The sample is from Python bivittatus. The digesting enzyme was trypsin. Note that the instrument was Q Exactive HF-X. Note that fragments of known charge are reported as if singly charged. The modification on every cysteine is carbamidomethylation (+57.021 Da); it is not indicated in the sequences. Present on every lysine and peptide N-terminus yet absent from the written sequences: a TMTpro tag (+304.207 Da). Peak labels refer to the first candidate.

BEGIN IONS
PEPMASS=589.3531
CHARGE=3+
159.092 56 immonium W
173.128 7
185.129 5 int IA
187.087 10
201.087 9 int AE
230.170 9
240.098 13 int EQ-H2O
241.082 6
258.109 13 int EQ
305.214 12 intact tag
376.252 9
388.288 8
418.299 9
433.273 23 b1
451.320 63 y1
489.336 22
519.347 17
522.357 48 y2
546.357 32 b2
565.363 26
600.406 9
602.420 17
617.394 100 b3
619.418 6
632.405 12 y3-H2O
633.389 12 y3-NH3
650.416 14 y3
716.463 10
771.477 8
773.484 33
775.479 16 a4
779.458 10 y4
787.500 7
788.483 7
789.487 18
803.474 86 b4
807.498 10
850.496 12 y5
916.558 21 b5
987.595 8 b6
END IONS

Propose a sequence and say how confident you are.
- QIAWLAEQAK | confident

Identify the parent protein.
Beta-2-syntrophin isoform X1 (SNTB2, A0A9F5IQ10), residues 132 to 141.

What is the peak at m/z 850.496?
For m/z 850.496, the assignment is y5: the last 5 residues (AEQAK), charge 1+.

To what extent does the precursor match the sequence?
From the calculated m/z, 589.3534, an error of -0.5 ppm follows.

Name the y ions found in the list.
y1, y2, y3, y4 and y5.